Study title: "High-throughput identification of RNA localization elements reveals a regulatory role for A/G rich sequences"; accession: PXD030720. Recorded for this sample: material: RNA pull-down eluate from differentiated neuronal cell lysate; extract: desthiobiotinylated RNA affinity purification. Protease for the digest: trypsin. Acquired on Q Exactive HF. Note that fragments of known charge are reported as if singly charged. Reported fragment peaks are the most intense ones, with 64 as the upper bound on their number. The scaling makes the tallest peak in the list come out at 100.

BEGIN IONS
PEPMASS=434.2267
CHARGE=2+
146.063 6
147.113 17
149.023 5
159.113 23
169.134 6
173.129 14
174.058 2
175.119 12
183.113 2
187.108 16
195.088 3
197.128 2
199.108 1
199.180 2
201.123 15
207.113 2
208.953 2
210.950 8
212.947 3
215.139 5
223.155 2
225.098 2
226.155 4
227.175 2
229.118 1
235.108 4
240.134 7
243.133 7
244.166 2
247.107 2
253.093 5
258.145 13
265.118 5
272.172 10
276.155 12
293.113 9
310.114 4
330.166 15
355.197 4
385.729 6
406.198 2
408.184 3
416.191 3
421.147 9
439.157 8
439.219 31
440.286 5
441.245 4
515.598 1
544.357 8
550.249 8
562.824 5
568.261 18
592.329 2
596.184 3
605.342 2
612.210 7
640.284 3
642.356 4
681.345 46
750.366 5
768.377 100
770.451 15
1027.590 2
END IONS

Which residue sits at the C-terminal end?
Lysine, i.e. K.

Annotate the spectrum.
147.113 -> y1; 159.113 -> a2; 173.129 -> int(SL-28); 183.113 -> int(SL-18); 187.108 -> b2; 201.123 -> int(SL); 215.139 -> int(LE-28); 243.133 -> int(LE); 258.145 -> y2-18; 265.118 -> int(EY-28); 276.155 -> y2; 293.113 -> int(EY); 330.166 -> int(SLE); 406.198 -> int(LEY); 439.219 -> y3; 550.249 -> y4-18; 568.261 -> y4; 681.345 -> y5; 750.366 -> y6-18; 768.377 -> y6

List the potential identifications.
VSLEYEK
Match probability: 0.99
Next best: -

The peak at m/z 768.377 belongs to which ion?
The ion y6 gives the peak at m/z 768.377; it corresponds to the last 6 residues (SLEYEK), charge 1+.

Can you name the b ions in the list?
b2.

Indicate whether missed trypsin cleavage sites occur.
No missed cleavages.